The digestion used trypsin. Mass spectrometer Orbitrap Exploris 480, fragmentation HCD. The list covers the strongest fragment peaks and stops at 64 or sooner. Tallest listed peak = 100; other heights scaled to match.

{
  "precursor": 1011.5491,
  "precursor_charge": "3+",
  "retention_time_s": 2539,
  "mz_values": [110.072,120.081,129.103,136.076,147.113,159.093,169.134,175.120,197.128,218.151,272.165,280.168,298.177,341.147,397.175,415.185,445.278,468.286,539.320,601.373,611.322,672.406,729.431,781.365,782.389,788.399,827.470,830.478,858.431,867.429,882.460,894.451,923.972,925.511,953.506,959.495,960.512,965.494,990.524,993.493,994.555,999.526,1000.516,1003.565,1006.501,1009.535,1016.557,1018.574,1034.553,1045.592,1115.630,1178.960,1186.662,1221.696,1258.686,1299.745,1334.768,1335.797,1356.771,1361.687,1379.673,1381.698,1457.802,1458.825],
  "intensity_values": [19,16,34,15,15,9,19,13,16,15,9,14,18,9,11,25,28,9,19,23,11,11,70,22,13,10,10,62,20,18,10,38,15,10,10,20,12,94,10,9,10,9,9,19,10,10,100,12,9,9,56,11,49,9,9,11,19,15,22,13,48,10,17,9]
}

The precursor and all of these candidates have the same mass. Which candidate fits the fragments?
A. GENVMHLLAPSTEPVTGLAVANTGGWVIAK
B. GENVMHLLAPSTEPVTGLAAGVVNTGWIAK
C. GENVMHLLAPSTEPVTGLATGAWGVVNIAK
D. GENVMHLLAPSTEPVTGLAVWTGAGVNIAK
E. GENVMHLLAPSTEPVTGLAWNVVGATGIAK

GENVMHLLAPSTEPVTGLAVWTGAGVNIAK, listed as D. b and y ion matches: 18 for A, 17 for B, 18 for C, 23 for D and 17 for E.

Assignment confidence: fairly high, 90%
Ion assignments: 110.072 [immonium H], 129.103 [y1-H2O], 147.113 [y1], 159.093 [immonium W], 169.134 [internal-PV-CO], 197.128 [internal-PV], 218.151 [y2], 280.168 [internal-PVT-H2O], 298.177 [internal-PVT], 415.185 [internal-PSTE], 445.278 [y4], 468.286 [internal-PVTGL], 539.320 [internal-PVTGLA], 601.373 [y6], 672.406 [y7], 729.431 [y8], 781.365 [b7], 788.399 [b15++], 827.470 [y17++], 830.478 [y9], 858.431 [b17-H2O++], 867.429 [b17++], 894.451 [b8], 923.972 [b18++], 959.495 [b19++], 965.494 [b9], 999.526 [y10-NH3], 1000.516 [b20-NH3++], 1016.557 [y10], 1034.553 [y21++], 1115.630 [y11], 1186.662 [y12], 1299.745 [y13], 1356.771 [y14], 1379.673 [b13], 1457.802 [y15]